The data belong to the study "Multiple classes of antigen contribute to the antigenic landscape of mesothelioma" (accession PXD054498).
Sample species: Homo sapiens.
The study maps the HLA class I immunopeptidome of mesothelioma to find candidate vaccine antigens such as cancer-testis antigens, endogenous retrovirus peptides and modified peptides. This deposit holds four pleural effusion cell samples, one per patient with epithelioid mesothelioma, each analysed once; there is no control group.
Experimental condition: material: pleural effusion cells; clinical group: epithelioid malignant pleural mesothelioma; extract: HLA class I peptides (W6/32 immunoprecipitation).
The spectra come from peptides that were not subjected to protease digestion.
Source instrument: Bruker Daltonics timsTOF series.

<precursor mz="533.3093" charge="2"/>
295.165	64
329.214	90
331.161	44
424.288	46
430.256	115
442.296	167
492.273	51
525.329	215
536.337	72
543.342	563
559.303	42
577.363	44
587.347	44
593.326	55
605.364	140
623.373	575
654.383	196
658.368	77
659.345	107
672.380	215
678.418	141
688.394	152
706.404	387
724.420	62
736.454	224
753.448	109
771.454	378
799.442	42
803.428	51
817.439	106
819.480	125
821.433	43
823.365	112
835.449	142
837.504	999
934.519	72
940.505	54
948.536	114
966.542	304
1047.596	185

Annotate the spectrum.
295.17	y(2)
536.34	y(4)
623.37	y(5)
736.45	y(6)
837.50	y(7)
966.54	y(8)
658.37	b(6)
771.45	b(7)
934.52	b(8)
605.36	y(5)-H2O
819.48	y(7)-H2O
948.54	y(8)-H2O
753.45	b(7)-H2O
329.21	int LSK
430.26	int TLSK
442.30	int LSKI
492.27	int SKIY

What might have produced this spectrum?
1. VETLSKIYL 99%

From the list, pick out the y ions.
y2, y4, y5, y6, y7 and y8.

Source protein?
Vacuolar protein sorting-associated protein 52 homolog (VPS52, Q8N1B4), residues 289 to 297.

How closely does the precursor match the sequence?
m/z calculated: 533.3132. Resulting error: -7.2 ppm.